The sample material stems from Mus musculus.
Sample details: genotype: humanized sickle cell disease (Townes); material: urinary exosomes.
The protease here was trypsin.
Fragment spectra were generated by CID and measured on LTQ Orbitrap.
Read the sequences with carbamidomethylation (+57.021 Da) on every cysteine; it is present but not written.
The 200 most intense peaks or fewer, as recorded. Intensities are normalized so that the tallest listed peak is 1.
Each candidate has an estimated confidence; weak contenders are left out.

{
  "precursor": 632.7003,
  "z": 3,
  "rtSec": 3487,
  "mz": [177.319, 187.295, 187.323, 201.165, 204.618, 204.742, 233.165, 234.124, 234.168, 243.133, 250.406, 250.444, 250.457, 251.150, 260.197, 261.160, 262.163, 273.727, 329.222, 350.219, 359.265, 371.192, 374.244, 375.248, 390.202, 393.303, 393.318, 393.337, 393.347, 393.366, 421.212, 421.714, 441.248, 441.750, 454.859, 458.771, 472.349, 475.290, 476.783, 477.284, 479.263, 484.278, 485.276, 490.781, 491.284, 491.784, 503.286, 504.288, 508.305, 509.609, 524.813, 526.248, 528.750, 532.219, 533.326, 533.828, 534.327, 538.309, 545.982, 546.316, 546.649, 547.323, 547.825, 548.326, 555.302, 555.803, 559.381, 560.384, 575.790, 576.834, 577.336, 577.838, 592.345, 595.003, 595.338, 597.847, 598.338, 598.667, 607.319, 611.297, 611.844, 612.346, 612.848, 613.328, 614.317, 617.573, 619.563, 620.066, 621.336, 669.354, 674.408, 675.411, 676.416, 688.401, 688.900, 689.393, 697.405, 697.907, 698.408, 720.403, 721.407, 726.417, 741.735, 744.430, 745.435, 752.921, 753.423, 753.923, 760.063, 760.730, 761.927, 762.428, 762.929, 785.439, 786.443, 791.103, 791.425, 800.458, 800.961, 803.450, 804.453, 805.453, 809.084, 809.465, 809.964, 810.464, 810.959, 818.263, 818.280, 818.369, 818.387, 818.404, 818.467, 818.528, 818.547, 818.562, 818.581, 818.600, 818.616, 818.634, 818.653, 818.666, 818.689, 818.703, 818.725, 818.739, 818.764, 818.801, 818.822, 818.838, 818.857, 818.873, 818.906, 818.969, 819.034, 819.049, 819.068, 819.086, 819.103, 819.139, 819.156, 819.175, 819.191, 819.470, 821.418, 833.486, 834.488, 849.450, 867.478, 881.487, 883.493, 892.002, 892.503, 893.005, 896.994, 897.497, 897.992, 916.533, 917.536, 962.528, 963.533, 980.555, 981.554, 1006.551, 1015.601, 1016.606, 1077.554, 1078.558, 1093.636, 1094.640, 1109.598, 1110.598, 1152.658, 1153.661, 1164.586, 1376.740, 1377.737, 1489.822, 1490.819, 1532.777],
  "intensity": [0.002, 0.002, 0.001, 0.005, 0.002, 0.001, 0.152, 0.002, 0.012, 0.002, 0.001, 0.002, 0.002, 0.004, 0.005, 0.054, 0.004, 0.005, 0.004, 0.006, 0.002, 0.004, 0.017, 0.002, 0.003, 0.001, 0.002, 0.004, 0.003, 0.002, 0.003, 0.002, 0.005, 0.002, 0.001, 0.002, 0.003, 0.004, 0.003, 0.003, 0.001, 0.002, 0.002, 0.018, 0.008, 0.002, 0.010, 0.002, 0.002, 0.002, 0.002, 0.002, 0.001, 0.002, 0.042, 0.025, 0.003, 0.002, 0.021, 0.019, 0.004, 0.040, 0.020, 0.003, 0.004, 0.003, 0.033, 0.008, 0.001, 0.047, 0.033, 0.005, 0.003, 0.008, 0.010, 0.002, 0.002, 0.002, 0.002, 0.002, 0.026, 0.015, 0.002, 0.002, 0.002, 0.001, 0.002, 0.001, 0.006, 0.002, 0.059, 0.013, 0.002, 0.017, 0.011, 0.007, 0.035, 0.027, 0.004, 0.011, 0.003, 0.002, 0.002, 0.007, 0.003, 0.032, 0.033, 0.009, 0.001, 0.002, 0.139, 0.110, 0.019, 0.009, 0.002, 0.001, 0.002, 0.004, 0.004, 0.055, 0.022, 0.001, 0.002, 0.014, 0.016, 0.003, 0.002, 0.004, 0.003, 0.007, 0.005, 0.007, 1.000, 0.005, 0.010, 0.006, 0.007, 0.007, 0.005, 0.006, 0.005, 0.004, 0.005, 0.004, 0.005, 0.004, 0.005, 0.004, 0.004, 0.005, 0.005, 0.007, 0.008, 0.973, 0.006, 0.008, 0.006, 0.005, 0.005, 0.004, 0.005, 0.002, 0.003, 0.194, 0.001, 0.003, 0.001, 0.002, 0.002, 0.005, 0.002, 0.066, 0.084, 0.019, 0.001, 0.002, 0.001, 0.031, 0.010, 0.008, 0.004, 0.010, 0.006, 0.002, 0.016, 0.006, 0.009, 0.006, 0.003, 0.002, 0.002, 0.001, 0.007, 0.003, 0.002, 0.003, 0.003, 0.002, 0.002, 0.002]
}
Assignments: 260.197 = y_2 | 359.265 = y_3 | 472.349 = y_4 | 559.381 = y_5 | 674.408 = y_6 | 803.450 = y_7 | 916.533 = y_8 | 458.771 = y_8 2+ | 1015.601 = y_9 | 508.305 = y_9 2+ | 1152.658 = y_10 | 576.834 = y_10 2+ | 697.405 = y_12 2+ | 761.927 = y_13 2+ | 818.467 = y_14 2+ | 545.982 = y_14 3+ | 892.002 = y_15 2+ | 595.003 = y_15 3+ | 261.160 = b_2 | 374.244 = b_3 | 503.286 = b_4 | 744.430 = b_6 | 881.487 = b_7 | 441.248 = b_7 2+ | 980.555 = b_8 | 490.781 = b_8 2+ | 1093.636 = b_9 | 547.323 = b_9 2+ | 611.844 = b_10 2+ | 669.354 = b_11 2+ | 785.439 = y_7-H2O | 688.401 = y_12-H2O 2+ | 752.921 = y_13-H2O 2+ | 809.465 = y_14-H2O 2+ | 883.493 = y_15-NH3 2+ | 485.276 = b_4-H2O | 613.328 = b_5-H2O | 614.317 = b_5-NH3 | 726.417 = b_6-H2O | 233.165 = a_2 | 475.290 = a_4 | 243.133 = internal LE | 251.150 = internal IH | 350.219 = internal IHV | 371.192 = internal LEQ | 390.202 = internal FLE | 479.263 = internal HVLE | 484.278 = internal LEQI | 234.168 = a_2 isotope | 262.163 = b_2 isotope | 375.248 = b_3 isotope | 441.750 = b_7 2+ isotope | 491.284 = b_8 2+ isotope | 491.784 = b_8 2+ 2nd isotope | 504.288 = b_4 isotope | 546.316 = y_14 3+ isotope | 546.649 = y_14 3+ 2nd isotope | 547.825 = b_9 2+ isotope | 548.326 = b_9 2+ 2nd isotope | 560.384 = y_5 isotope | 577.336 = y_10 2+ isotope | 577.838 = y_10 2+ 2nd isotope | 595.338 = y_15 3+ isotope | 612.346 = b_10 2+ isotope | 612.848 = b_10 2+ 2nd isotope | 675.411 = y_6 isotope | 676.416 = y_6 2nd isotope | 688.900 = y_12-H2O 2+ isotope | 697.907 = y_12 2+ isotope | 698.408 = y_12 2+ 2nd isotope | 745.435 = b_6 isotope | 753.423 = y_13-H2O 2+ isotope | 753.923 = y_13-H2O 2+ 2nd isotope | 762.428 = y_13 2+ isotope | 762.929 = y_13 2+ 2nd isotope | 786.443 = y_7-H2O isotope | 804.453 = y_7 isotope | 805.453 = y_7 2nd isotope | 809.964 = y_14-H2O 2+ isotope | 810.464 = y_14-H2O 2+ 2nd isotope | 810.959 = y_14-H2O 2+ 3rd isotope | 892.503 = y_15 2+ isotope | 893.005 = y_15 2+ 2nd isotope | 917.536 = y_8 isotope | 981.554 = b_8 isotope | 1016.606 = y_9 isotope | 1094.640 = b_9 isotope | 1153.661 = y_10 isotope
Sequence: LFLEQIHVLEN(+0.98)SLVLK
Confidence in the match: 98%
Modified residues: deamidation on N11
Formula: C89H146N20O25
Matched intensity: 61%
Backbone bonds with an ion: 13 of 15
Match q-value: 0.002
Neutral mass: 1895.079 Da
Order not shown by the fragments: Q5-I6, L15-K16